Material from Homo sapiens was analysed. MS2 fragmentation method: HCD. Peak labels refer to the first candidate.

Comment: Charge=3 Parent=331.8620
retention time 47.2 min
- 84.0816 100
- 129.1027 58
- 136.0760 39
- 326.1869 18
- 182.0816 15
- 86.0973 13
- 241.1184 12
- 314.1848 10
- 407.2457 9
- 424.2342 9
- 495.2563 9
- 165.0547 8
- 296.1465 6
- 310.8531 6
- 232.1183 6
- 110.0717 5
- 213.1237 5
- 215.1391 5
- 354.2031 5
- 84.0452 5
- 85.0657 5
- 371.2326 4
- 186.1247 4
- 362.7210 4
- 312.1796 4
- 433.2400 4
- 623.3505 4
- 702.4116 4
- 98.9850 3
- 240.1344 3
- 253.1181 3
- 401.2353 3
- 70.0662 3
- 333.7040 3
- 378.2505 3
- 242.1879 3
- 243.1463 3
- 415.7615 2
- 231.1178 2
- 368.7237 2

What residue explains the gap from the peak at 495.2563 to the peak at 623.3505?
The spacing comes out at 128.0942. That corresponds to lysine (K), residue mass 128.0950.

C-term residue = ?
The residue is tyrosine (Y).

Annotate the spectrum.
* 182.0816 = y1 +Y
* 253.1181 = y2 +A
* 495.2563 = y5 +GGK
* 623.3505 = y6 +K
* 312.1796 = y6 2+
* 368.7237 = y7 2+ +L
* 433.2400 = y8 2+ +E
* 371.2326 = b3 +KEL
* 424.2342 = y8-H2O 2+
* 240.1344 = b2-H2O
* 241.1184 = b2-NH3
* 354.2031 = b3-NH3
* 362.7210 = b7-NH3 2+
* 326.1869 = precursor-NH3 3+
* 243.1463 = int KGG
* 314.1848 = int GGKA
* 84.0452 = imm. E-H2O
* 84.0816 = imm. K-NH3
* 86.0973 = imm. L/I
* 136.0760 = imm. Y

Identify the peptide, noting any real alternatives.
KELKGGKAY (90%)